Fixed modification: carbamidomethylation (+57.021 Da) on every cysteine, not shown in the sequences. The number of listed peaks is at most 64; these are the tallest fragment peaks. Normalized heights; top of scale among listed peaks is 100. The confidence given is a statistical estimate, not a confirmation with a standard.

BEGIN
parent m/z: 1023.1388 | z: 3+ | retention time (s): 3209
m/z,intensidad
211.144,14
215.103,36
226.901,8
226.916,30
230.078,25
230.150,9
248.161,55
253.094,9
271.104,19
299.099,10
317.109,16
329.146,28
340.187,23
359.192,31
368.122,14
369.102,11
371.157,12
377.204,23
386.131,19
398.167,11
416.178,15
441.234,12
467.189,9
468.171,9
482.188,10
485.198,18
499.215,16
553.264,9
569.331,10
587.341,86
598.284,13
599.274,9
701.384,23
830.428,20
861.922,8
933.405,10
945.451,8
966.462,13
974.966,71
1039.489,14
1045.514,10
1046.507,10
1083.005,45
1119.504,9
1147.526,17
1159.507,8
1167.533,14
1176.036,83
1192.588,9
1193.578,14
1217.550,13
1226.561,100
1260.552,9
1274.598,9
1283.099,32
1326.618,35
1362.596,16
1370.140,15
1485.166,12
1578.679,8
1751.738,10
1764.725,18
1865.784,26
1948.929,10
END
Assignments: 248.161 = y2 +TK; 377.204 = y3 +E; 587.341 = y5 +PL; 701.384 = y6 +N; 830.428 = y7 +E; 945.451 = y8 +N(deam); 1046.507 = y9 +T; 1193.578 = y10 +F; 1948.929 = y17; 974.966 = y17^2; 1039.489 = y18^2 +E; 1083.005 = y19^2 +S; 1147.526 = y20^2 +E; 1176.036 = y21^2 +G; 1226.561 = y22^2 +T; 1283.099 = y23^2 +L; 1326.618 = y24^2 +S; 1370.140 = y25^2 +S; 215.103 = b2 +VD; 329.146 = b3 +N; 416.178 = b4 +S; 1119.504 = b21^2; 230.150 = y2-18; 359.192 = y3-18; 569.331 = y5-18; 966.462 = y17-17^2; 1167.533 = y21-17^2; 1217.550 = y22-18^2; 1274.598 = y23-17^2; 398.167 = b4-18; 485.198 = b5-18; 598.284 = b6-18; 599.274 = b6-17; 211.144 = int PL; 230.078 = int DN; 299.099 = int DNS-18; 317.109 = int DNS; 340.187 = int PLE; 441.234 = int PLET
Best hit: VDNSSLTGESEPQSRSAEFTN(deam)ENPLETK
Confidence in the match: more likely than not, 70%
Not ruled out: VDNSSLTGESEPQ(deam)SRSAEFTNENPLETK, less likely, 25%
The peaks do not settle the modification site.
From protein: Sodium/potassium-transporting ATPase subunit alpha (A4LAB2) | Neutral mass: 3066.395 Da

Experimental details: Organism: Doryteuthis pealeii. The proteins had been digested by trypsin. Data were collected with HCD fragmentation on Orbitrap Exploris 480.